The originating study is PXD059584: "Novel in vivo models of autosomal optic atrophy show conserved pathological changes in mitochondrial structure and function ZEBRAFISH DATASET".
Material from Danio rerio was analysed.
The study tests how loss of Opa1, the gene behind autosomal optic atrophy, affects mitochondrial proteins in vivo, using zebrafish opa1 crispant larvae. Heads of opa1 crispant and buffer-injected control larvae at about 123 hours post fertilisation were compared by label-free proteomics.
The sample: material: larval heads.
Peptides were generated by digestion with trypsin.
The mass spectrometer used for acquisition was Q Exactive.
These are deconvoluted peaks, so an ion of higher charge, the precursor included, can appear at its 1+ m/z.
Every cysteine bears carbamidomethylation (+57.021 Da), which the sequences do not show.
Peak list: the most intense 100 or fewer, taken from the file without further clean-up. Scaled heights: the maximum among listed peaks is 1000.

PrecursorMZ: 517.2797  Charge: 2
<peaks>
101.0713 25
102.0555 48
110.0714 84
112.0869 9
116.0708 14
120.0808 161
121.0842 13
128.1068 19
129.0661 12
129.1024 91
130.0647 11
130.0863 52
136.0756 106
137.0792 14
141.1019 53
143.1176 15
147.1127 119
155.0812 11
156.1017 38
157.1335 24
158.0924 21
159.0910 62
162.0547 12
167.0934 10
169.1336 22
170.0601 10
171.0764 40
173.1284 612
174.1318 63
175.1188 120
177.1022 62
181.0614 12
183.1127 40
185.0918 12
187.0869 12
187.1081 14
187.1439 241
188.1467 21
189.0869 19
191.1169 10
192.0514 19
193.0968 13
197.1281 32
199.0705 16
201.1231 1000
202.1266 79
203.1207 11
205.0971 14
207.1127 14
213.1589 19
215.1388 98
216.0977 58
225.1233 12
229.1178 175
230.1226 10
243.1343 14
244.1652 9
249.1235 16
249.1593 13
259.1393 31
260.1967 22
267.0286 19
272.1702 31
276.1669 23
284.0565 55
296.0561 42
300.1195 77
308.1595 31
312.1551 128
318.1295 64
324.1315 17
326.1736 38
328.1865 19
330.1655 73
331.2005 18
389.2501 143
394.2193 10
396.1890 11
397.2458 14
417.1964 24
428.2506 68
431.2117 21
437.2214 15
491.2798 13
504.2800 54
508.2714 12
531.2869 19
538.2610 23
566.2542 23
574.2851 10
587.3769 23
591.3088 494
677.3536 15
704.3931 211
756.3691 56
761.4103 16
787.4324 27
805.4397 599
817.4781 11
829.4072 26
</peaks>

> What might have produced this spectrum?
DITISDITR
Conf.: almost certain, 99%

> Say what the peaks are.
mz,ion
112.0869,immonium R-NH3
158.0924,y1-NH3
175.1188,y1
187.1439,int. IT-CO
188.1467,int. IT-CO isotope
197.1281,int. IT-H2O
201.1231,a2
202.1266,a2 isotope
215.1388,int. IT
229.1178,b2
230.1226,b2 isotope
259.1393,y2-NH3
276.1669,y2
312.1551,b3-H2O
330.1655,b3
389.2501,y3
394.2193,y7-H2O++
417.1964,int. TISD
504.2800,y4
508.2714,precursor-H2O++
574.2851,y5-NH3
591.3088,y5
704.3931,y6
787.4324,y7-H2O
805.4397,y7

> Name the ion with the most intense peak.
The peak at m/z 201.1231 belongs to a2, i.e. the first 2 residues (DI), charge 1+, minus CO.

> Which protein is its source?
Titin isoform X1 (ttn.1, A0AC58GHJ4), residues 10196 to 10204.

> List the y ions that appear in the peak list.
y1, y2, y3, y4, y5, y6 and y7.

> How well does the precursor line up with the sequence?
By calculation the m/z is 517.2798, which means an error of -0.3 ppm.